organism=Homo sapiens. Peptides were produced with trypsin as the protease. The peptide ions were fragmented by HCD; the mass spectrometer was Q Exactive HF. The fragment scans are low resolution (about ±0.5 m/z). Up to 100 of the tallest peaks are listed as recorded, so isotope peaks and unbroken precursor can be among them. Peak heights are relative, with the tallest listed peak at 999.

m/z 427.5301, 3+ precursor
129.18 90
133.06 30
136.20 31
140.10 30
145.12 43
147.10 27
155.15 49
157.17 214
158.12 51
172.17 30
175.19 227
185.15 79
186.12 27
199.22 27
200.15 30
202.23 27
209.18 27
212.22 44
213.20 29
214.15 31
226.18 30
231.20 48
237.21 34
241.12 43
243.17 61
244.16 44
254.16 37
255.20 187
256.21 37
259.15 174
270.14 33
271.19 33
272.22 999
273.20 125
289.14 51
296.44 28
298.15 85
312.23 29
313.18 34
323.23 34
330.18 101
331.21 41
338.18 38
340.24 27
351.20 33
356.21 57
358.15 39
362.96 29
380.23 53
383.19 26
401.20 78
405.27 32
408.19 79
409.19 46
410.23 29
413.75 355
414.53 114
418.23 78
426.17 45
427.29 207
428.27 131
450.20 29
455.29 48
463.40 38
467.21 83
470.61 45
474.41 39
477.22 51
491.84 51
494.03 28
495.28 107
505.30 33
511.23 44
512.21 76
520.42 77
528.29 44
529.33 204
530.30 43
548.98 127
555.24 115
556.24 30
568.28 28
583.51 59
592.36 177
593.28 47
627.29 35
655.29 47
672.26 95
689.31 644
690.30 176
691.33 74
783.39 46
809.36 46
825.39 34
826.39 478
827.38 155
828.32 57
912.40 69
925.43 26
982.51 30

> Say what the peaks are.
y1 +R 175.19
y2 +P 272.22
y3 +E 401.20
y4 +Q 529.33
y5 +C(cam) 689.31
y6 +H 826.39
y6(2+) 413.75
y7 +V 925.43
y8 +G 982.51
y10(2+) +GG 548.98
b2 +PS 185.15
b5 +GGG 356.21
b6 +V 455.29
y2-NH3 255.20
y5-NH3 672.26
b5-H2O 338.18
a3 214.15
a2 or y1-H2O 157.17
b7 or y11(2+) 592.36
y4+i 530.30
y5+i 690.30
y6+i 827.38

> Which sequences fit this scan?
PSGGGVHC(cam)QEPR
Probability: 0.99

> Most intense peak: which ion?
Peak m/z 272.22 -> y2: the last 2 residues (PR), charge 1+.

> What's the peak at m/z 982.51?
Peak m/z 982.51 -> y8: the last 8 residues (GVHCQEPR), charge 1+.